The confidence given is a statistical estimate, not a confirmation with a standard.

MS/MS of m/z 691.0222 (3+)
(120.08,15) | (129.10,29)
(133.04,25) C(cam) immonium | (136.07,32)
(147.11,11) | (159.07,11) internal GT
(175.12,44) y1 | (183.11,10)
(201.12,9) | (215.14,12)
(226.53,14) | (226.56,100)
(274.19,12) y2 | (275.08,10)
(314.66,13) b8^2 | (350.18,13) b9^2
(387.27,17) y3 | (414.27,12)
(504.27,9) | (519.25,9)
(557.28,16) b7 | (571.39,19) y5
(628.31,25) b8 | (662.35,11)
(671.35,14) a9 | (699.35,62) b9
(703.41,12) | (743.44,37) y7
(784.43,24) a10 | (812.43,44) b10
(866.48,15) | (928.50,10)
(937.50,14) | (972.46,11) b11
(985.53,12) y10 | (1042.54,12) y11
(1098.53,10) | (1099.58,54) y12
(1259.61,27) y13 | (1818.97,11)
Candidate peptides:
#1 RGGGTGAAALC[+57.0215]GGGGQGDALIVR: 99%
Calculated mass: 2070.0389 Da; Error: +2.8 ppm; Backbone bonds with an ion: 12 of 22; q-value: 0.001; Precursor neutral mass: 2070.045 Da; Stretches of unproven order: R1-A7, G14-Q16, G17-D18, A19-L20

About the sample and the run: Proteins run on SDS-PAGE (short or long migration), excised from a single band, with or without cysteine reduction/alkylation, trypsin digestion; Orbitrap Exploris 480 data-dependent acquisition. Sample details: material: tomb wall material. Digest: trypsin. Data were collected on Orbitrap Exploris 480.